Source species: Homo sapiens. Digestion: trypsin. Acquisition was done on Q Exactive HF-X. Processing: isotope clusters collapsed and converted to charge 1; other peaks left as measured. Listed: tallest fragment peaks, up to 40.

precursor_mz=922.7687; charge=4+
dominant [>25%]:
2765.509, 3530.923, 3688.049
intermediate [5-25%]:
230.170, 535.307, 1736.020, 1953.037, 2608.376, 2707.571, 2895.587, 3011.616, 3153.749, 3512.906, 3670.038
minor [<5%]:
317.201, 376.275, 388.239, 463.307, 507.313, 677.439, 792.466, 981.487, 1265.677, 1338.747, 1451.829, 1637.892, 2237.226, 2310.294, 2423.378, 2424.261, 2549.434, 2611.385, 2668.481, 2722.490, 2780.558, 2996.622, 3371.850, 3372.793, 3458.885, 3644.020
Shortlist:
- [+229.1629]-SAFPFSDK[+229.1629]LGELSDK[+229.1629]IGSTIDDTISK[+229.1629]	confident
Modifications: a TMT 6/10/11-plex tag on the N-terminus, a TMT 6/10/11-plex tag on K8, a TMT 6/10/11-plex tag on K15 and a TMT 6/10/11-plex tag on K26
Calculated monoisotopic mass: 3687.0430 Da
Intensity explained: 64%
Cleavages seen: 15 of 25
Taxon: Homo sapiens
Explained peaks: 3688.049: precursor+, 230.170: whole tag, 2707.571: y19+, 3011.616: b22+, 1736.020: y12+, 1953.037: b14+, 535.307: b3+, 3153.749: y23+, 677.439: y4+, 981.487: b7+, 463.307: y2+, 376.275: y1+, 792.466: y5+, 2237.226: y17+, 388.239: b2+, 1637.892: b11+, 1265.677: y10+, 2310.294: b15+, 2423.378: b16+, 2549.434: b18-H2O+, 2668.481: b19+, 1451.829: b9+, 1338.747: b8+, 317.201: b1+, 3371.850: y25+, 507.313: a3+